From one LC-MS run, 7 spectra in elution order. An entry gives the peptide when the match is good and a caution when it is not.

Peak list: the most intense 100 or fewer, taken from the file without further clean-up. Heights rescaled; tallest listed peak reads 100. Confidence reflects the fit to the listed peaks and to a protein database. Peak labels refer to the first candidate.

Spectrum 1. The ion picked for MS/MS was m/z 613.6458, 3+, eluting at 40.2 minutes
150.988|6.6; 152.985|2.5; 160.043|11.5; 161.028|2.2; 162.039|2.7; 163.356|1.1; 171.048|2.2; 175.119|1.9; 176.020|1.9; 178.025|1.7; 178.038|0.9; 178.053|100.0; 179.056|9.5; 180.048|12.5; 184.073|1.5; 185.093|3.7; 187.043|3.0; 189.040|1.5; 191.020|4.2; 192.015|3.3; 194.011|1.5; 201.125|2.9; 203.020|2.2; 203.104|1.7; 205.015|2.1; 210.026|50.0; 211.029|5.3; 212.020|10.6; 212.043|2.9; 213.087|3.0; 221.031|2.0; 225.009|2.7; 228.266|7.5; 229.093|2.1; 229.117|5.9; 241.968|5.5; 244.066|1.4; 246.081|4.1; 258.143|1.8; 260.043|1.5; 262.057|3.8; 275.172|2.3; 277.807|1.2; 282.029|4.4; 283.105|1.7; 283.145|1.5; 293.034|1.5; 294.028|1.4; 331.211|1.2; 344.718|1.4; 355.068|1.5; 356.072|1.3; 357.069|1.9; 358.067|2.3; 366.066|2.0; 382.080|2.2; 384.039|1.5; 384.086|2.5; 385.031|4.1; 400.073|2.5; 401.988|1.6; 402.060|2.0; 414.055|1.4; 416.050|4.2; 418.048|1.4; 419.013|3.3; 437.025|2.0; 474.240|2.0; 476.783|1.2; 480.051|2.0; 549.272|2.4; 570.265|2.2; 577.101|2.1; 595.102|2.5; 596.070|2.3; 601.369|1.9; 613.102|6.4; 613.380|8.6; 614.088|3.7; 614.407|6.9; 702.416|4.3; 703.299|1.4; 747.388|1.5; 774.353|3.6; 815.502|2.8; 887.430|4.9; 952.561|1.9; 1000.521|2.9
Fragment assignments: y2 (275.17), y5 (601.37), y6 (702.42), y7 (815.50), y8 (952.56), y8++ (476.78), y2-NH3 (258.14), b2-H2O (213.09), a2 (203.10)
Leading candidate: ETNNNANQHITVNLQK at M+1
How sure: fairly confident, 90%
Calculated monoisotopic mass: 1836.9078 Da | Bonds covered: 5 of 15 | Stretches of unproven order: E1-Q8, V12-L14, Q15-K16

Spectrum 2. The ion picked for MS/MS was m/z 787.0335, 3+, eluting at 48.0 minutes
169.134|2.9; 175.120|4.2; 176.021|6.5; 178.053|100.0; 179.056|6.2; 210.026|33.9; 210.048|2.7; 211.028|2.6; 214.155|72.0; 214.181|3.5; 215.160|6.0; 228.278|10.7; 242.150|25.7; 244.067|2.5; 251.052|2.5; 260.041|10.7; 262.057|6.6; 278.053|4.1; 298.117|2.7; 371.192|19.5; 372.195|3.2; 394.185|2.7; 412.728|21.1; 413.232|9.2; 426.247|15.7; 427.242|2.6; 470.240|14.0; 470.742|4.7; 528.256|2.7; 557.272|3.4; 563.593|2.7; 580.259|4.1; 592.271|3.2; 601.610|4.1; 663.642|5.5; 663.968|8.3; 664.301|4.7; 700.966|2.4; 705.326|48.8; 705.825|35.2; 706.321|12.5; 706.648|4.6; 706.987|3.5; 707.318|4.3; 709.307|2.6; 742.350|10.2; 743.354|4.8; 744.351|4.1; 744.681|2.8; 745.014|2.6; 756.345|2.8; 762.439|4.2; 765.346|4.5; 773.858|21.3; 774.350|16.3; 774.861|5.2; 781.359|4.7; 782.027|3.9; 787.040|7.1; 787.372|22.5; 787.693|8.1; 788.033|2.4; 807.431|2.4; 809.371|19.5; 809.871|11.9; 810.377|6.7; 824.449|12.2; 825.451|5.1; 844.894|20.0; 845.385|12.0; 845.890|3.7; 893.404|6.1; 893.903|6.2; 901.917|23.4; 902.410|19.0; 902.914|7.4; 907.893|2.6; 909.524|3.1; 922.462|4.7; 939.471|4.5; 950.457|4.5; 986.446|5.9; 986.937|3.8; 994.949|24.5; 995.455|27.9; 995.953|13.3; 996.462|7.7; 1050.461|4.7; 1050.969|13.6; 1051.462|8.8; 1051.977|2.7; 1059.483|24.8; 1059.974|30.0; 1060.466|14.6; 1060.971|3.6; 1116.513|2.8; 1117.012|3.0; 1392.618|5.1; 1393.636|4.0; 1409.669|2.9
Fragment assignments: y1 (175.12), y4 (426.25), y8 (824.45), y8++ (412.73), y9 (939.47), y9++ (470.24), y11++ (592.27), y13 (1409.67), y13++ (705.33), y14++ (773.86), y15++ (809.37), y16++ (844.89), y17++ (901.92), y18++ (994.95), y19++ (1059.48), y19+++ (706.65), y20+++ (744.35), b2 (242.15), b3 (371.19), b4 (557.27), b6 (742.35), b8 (950.46), y8-NH3 (807.43), y9-NH3 (922.46), y13-NH3 (1392.62), y14-NH3++ (765.35), y17-NH3++ (893.40), y18-NH3++ (986.45), y19-H2O++ (1050.46), y19-NH3++ (1050.97), b10-NH3++ (580.26), a2 (214.16), precursor-NH3+++ (781.36), int NAAH (394.19), a2 iso1 (215.16), b3 iso1 (372.20), y8++ iso1 (413.23), y9++ iso1 (470.74), y13++ iso1 (705.83), y13++ iso2 (706.32), y19+++ iso1 (706.99), y19+++ iso2 (707.32), b6 iso1 (743.35), y20+++ iso1 (744.68), y20+++ iso2 (745.01), y15++ iso1 (809.87), y15++ iso2 (810.38), y8 iso1 (825.45), y17-NH3++ iso1 (893.90), y18++ iso1 (995.46), y18++ iso2 (995.95), y18++ iso3 (996.46), y19-NH3++ iso1 (1051.46)
Leading candidate: [Carbamidomethyl]-ALEWNAAHPEEDDGGQRPPGR
How sure: leaning, 70%

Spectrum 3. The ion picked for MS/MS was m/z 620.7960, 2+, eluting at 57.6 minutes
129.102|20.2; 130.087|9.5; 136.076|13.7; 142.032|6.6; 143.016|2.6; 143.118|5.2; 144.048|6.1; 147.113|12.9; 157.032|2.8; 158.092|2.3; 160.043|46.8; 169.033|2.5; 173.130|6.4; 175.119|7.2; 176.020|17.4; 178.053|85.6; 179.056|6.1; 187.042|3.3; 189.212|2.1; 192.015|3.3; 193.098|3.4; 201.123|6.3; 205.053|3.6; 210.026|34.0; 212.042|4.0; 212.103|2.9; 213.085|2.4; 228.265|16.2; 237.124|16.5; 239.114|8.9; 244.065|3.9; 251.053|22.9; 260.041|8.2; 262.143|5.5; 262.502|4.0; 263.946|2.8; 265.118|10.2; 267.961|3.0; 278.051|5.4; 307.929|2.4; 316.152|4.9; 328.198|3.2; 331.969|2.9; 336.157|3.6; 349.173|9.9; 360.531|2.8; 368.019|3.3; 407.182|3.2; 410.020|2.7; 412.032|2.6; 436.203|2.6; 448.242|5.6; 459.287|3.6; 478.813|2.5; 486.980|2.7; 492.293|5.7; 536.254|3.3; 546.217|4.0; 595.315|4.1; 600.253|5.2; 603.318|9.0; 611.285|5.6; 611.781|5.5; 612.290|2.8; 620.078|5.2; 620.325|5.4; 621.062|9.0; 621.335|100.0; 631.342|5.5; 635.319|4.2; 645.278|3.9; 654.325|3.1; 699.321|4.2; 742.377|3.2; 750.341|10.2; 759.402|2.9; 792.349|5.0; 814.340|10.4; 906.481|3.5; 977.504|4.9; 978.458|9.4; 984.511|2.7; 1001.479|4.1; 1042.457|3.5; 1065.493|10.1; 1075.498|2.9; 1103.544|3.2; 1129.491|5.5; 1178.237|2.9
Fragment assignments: y1 (147.11), y2 (262.14), y3 (349.17), y4 (448.24), y5 (595.32), y8 (1001.48), b2 (239.11), b4 (546.22), b5 (645.28), b6 (792.35), b8 (978.46), y1-H2O (129.10), y1-NH3 (130.09), precursor-H2O++ (611.29)
Leading candidate: HTC[Carbamidomethyl]FVFVSDK at M+1
How sure: fairly confident, 90%
Calculated monoisotopic mass: 1238.5754 Da | Bonds covered: 7 of 9 | Stretches of unproven order: H1-T2, C3-F4

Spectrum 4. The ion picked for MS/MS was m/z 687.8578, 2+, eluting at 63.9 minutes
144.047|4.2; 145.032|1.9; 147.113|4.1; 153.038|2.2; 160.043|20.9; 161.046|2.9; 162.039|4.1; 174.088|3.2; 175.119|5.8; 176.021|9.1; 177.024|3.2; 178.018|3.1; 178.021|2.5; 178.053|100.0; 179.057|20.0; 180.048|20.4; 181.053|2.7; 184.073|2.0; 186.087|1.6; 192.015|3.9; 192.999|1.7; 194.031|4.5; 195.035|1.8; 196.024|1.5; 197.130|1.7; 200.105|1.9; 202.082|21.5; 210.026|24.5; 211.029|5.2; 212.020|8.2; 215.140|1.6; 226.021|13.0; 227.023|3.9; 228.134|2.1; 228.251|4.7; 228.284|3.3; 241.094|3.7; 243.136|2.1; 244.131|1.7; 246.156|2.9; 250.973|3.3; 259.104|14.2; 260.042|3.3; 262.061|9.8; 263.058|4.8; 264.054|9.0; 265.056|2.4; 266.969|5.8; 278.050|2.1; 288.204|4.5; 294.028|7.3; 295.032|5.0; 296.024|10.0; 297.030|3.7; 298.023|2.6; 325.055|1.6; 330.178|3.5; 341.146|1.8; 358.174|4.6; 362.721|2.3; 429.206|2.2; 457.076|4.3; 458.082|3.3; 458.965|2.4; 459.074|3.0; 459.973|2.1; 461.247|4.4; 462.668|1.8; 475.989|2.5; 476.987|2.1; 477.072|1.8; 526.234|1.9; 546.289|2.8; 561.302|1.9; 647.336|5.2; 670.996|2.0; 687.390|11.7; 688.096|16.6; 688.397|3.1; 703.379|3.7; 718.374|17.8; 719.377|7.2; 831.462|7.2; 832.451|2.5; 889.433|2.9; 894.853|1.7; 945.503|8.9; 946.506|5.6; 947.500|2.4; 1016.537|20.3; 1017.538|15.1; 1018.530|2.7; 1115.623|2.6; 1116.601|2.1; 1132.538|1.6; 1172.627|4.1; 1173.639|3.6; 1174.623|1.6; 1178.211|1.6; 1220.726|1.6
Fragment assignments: y1 (175.12), y2 (288.20), y4 (546.29), y5 (647.34), y6 (718.37), y7 (831.46), y8 (945.50), y9 (1016.54), y11 (1172.63), b2 (202.08), b3 (259.10), b4 (358.17), b5 (429.21), b2-H2O (184.07), b3-H2O (241.09), b4-NH3 (341.15), a2 (174.09), a4 (330.18), int GVA (228.13), int SGV (244.13), y6 iso1 (719.38), y8 iso1 (946.51), y9 iso1 (1017.54), y11 iso1 (1173.64)
Leading candidate: NSGVANIATEELR at M+1
How sure: confident, 99%
Calculated monoisotopic mass: 1372.6947 Da | Bonds covered: 10 of 12 | Stretches of unproven order: N1-S2

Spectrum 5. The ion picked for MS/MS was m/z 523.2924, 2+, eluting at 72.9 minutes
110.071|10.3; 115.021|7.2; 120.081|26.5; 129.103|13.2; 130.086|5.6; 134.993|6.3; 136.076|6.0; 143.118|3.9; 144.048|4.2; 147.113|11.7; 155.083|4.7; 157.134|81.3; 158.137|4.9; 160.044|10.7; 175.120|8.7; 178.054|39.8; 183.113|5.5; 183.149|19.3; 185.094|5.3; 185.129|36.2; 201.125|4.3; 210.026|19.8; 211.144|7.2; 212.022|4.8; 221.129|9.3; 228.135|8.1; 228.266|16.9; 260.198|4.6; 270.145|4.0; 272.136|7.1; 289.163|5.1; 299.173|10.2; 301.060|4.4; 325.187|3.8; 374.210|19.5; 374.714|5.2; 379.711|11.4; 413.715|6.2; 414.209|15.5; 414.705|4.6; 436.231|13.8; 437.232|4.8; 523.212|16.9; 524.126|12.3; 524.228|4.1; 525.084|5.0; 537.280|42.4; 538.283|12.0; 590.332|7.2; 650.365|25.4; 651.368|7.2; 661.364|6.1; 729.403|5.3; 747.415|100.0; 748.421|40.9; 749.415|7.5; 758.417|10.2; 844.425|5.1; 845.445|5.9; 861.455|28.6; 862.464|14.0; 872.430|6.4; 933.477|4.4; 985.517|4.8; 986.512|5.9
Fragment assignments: y1 (175.12), y2 (289.16), y3 (436.23), y4 (537.28), y5 (650.37), y6 (747.42), y6++ (374.21), y7 (861.46), b2 (185.13), b3 (299.17), y2-NH3 (272.14), y6-H2O (729.40), a2 (157.13), int PL-CO (183.15), int PL (211.14), int LN (228.14), int LNP (325.19), imm. F (120.08), a2 iso1 (158.14), y6++ iso1 (374.71), y3 iso1 (437.23), y4 iso1 (538.28), y5 iso1 (651.37), y6 iso1 (748.42), y7 iso1 (862.46)
Leading candidate: ALNPLTFNR
How sure: confident, 99%
Calculated monoisotopic mass: 1044.5716 Da | Bonds covered: 7 of 8 | Stretches of unproven order: A1-L2

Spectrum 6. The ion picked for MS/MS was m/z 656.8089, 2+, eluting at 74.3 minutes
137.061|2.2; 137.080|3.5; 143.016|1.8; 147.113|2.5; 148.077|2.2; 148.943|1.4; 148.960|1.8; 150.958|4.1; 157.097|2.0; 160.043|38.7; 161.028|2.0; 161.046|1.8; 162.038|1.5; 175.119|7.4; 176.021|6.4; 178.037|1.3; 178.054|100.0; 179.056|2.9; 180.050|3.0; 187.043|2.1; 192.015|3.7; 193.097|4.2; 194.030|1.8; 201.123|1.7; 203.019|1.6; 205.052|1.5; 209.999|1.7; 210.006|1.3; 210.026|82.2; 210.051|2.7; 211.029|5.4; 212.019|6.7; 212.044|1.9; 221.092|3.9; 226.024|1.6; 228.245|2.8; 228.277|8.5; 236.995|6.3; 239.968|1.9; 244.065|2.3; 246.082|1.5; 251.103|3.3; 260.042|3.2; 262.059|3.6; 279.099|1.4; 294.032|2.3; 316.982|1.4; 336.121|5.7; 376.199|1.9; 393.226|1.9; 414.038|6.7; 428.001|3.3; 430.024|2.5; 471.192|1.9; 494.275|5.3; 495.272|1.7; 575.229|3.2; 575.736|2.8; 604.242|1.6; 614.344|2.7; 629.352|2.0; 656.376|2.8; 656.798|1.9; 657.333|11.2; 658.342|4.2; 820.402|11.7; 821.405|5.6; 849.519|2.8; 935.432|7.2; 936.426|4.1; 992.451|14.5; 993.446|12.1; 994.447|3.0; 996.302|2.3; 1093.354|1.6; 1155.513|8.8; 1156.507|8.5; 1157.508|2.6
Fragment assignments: y1 (175.12), y3 (393.23), y4 (494.28), y6 (820.40), y7 (935.43), y8 (992.45), y9 (1155.51), b2 (157.10), y3-NH3 (376.20), y6 iso1 (821.41), y8 iso1 (993.45), y8 iso2 (994.45), y9 iso1 (1156.51), y9 iso2 (1157.51)
Leading candidate: GVYGDYYTAFR at M+1
How sure: fairly confident, 90%
Calculated monoisotopic mass: 1310.5932 Da | Bonds covered: 7 of 10 | Stretches of unproven order: G1-V2, A9-F10

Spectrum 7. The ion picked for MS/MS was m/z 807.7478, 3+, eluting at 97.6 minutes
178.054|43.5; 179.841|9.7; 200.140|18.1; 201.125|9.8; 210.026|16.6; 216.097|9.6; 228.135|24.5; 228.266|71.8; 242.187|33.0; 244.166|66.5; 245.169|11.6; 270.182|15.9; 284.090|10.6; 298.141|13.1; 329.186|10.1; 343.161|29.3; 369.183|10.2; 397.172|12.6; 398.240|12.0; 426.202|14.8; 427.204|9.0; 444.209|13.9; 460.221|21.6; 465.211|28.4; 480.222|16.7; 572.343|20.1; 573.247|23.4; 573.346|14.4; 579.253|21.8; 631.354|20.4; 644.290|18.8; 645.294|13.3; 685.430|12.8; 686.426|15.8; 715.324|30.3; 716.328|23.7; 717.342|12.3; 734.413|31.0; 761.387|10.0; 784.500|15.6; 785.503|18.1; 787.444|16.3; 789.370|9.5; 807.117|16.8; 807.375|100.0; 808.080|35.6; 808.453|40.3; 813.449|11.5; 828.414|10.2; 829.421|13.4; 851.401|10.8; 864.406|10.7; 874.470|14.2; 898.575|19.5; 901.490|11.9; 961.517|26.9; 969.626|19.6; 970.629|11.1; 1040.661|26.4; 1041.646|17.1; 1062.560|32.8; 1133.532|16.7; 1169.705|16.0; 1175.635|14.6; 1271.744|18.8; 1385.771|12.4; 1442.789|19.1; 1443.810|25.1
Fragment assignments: y6 (631.35), y8 (787.44), y9 (874.47), y10 (961.52), y11 (1062.56), y12 (1175.64), b2 (270.18), b3 (398.24), b6 (761.39), b9 (1133.53), a2 (242.19)
Leading candidate: [Carbamidomethyl]-LVQSFEEQDILTSSGVTLAGNR
How sure: doubtful, 35%

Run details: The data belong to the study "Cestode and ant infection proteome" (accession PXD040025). Taxonomy: Temnothorax nylanderi. The study asks how the cestode Anomotaenia brevis changes its ant intermediate host Temnothorax nylanderi, which lives longer and changes behaviour and colour when infected. Haemolymph proteomes of infected ants and uninfected ants were compared to find parasite-secreted proteins and shifts in host proteins. For digestion, trypsin was used. Instrument: Q Exactive HF; fragmentation: HCD.